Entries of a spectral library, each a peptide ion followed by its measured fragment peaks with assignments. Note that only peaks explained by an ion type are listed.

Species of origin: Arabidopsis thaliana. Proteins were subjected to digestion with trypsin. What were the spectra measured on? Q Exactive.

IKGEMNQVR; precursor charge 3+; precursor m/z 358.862
84.045 151 imm(E-H2O)
84.081 548 imm(K-NH3)
86.097 999 imm(L/I)
87.056 183 imm(N)
101.071 83 imm(Q)
102.055 44 imm(E)
104.053 292 imm(M)
158.093 73 y1-NH3
159.077 28 internal-GE-CO
175.119 402 y1
186.124 25 internal-KG
187.072 27 internal-GE
242.186 25 b2
274.187 285 y2
385.219 237 y3-NH3
402.247 248 y3
428.252 38 b4
472.735 105 y8-NH3++
481.248 104 y8++
499.263 87 y4-NH3
516.291 191 y4
559.290 28 b5
833.397 34 y7
Estimated confidence: 99%

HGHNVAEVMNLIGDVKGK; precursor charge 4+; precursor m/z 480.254
186.123 39 y2-H2O
195.087 21 b2
201.087 57 internal-AE
204.134 114 y2
223.598 149 b4++
228.169 91 internal-VK
246.090 135 internal-MN
273.132 190 b5++
286.138 72 internal-IGD
300.155 78 internal-VAE
302.178 23 y6++
308.650 103 b6++
314.133 81 b3-H2O
314.219 48 y3-H2O
332.147 68 b3
332.228 157 y3
345.157 62 internal-VMN
358.720 39 y7++
359.174 67 internal-MNL
373.171 597 b7++
385.206 20 internal-IGDV
400.219 21 internal-GDVK
413.700 47 b8-H2O++
422.705 869 b8++
431.296 262 y4
446.188 97 b4
488.226 199 b9++
536.737 21 b10-NH3++
546.328 47 y5
585.335 47 y6-H2O
601.786 75 b11++
603.344 999 y6
616.292 71 b6
716.429 334 y7
745.335 394 b7
829.510 62 y8
844.404 357 b8
943.558 82 y9
975.442 165 b9
1057.575 23 y10-NH3
1074.599 40 y10
1089.490 118 b10
Estimated confidence: 99%

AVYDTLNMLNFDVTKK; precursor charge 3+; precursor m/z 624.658
129.102 250 y1-H2O
136.075 730 imm(Y)
143.118 999 a2
147.113 141 y1
171.112 282 b2
187.143 126 internal-TL-CO
189.087 55 internal-DT-CO
215.138 53 internal-TL
217.081 168 internal-DT
228.133 75 internal-LN
251.103 43 internal-YD-CO
275.206 134 y2
279.096 191 internal-YD
362.133 127 internal-YDT-H2O
376.255 76 y3
380.143 187 internal-YDT
475.322 133 y4
605.314 56 y10++
661.860 74 y11++
737.415 130 y6
769.903 45 y13++
834.427 56 y7-NH3
842.917 49 y14-NH3++
851.450 444 y7
964.539 291 y8
1095.576 191 y9
1209.624 337 y10
Estimated confidence: 99%